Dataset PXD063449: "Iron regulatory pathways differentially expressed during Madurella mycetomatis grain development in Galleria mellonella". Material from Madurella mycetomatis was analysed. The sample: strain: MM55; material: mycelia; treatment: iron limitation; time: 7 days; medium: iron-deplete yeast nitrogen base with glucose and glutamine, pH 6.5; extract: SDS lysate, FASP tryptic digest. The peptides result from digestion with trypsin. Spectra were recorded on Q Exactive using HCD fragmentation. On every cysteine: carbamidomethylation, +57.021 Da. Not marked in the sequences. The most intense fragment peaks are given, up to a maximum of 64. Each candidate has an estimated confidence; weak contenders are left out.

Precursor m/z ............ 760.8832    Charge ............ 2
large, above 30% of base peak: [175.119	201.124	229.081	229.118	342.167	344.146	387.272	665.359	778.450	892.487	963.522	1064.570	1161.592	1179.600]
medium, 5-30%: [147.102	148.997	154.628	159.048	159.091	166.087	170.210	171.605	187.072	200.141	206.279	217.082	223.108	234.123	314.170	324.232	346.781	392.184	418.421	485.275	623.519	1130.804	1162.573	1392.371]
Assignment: [Acetyl]-ADLDTANIYDLVR (confident)
Modified residues: acetylation on the N-terminus
Molecular formula: C66H105N17O24
Matched intensity: 77%
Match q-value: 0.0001
Residues the ladder does not order: A1-D2, Y9-D10, L11-V12
What each peak is: 175.119 y_1, 201.124 internal-DL-CO, 217.082 internal-DT, 229.081 b_2, 229.118 internal-DL, 314.170 a_3, 342.167 b_3, 344.146 internal-DLD, 387.272 y_3, 392.184 internal-IYD, 485.275 y_4-NH3, 665.359 y_5, 778.450 y_6, 892.487 y_7, 963.522 y_8, 1064.570 y_9, 1161.592 y_10-H2O, 1162.573 y_10-NH3, 1179.600 y_10